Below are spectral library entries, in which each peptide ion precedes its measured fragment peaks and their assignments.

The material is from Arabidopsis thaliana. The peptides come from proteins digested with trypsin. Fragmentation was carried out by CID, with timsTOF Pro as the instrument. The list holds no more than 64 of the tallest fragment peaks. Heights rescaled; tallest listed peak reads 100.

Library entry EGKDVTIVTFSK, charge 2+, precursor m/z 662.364
[234.151,4] (y(2));
[235.122,4];
[258.109,4];
[381.217,5] (y(3));
[397.252,6];
[412.192,17] (b(4)-H2O);
[426.703,4];
[429.243,17] (internal DVTI);
[441.240,4];
[475.241,4];
[482.271,31] (y(4));
[483.730,4];
[492.238,8];
[501.282,11];
[511.267,14] (b(5)-H2O);
[515.275,4];
[519.243,7];
[529.270,11] (b(5));
[532.304,4];
[532.751,4];
[543.329,4];
[548.314,5];
[552.271,9];
[566.315,4];
[576.284,6];
[581.342,33] (y(5));
[581.778,5];
[584.325,7];
[594.300,5];
[607.274,9];
[608.312,12];
[613.979,4];
[624.782,5];
[644.875,6];
[653.340,4];
[653.366,45] (parent-H2O^2+);
[653.892,5];
[654.766,5];
[690.344,4];
[694.445,5];
[713.352,4];
[725.398,13] (b(7)-H2O);
[743.410,12] (b(7));
[766.735,4];
[776.865,4];
[795.452,13] (y(7));
[795.483,32];
[807.516,5];
[827.397,21];
[839.422,4];
[843.520,4];
[863.421,5];
[890.493,4];
[894.547,11] (y(8));
[895.534,12];
[974.426,7];
[1009.559,20] (y(9));
[1009.586,9];
[1137.673,19] (y(10));
[1194.687,21] (y(11));
[1306.724,63];
[1322.665,16];
[1323.728,100] (parent);
[1325.608,10]
Reliability: 99%

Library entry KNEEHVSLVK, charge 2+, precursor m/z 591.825
[228.948,4];
[243.151,2] (b(2));
[359.246,2];
[362.210,2];
[369.192,3];
[403.696,4] (b(7)-H2O^2+);
[406.215,2];
[446.294,5];
[446.311,4];
[447.309,2];
[451.749,3];
[460.739,2];
[462.217,2];
[462.306,3];
[467.225,2];
[469.340,2];
[476.277,2];
[483.226,3] (b(4)-H2O);
[484.279,3];
[485.241,2];
[504.783,7];
[512.289,2];
[518.794,2];
[519.279,2] (y(9)-NH3^2+);
[522.742,3];
[526.217,2];
[534.226,2];
[538.731,2];
[541.254,4];
[545.360,2];
[545.378,4] (y(5));
[549.289,2];
[561.429,2];
[562.805,2];
[572.240,2];
[575.315,2];
[583.317,8] (parent-NH3^2+);
[583.850,3];
[584.287,2];
[587.333,3];
[609.276,3];
[638.297,6] (b(5));
[664.327,2];
[682.426,2] (y(6));
[719.350,5] (b(6)-H2O);
[721.340,3];
[734.311,2];
[734.347,3];
[736.370,5];
[824.399,5] (b(7));
[882.361,2];
[910.509,2];
[937.484,13] (b(8));
[937.548,3];
[942.527,2];
[964.432,2];
[1036.552,2] (b(9));
[1054.566,5] (y(9));
[1054.570,8];
[1065.531,2];
[1164.657,32];
[1182.667,100] (parent);
[1183.565,12];
[1184.693,11]
Reliability: 99%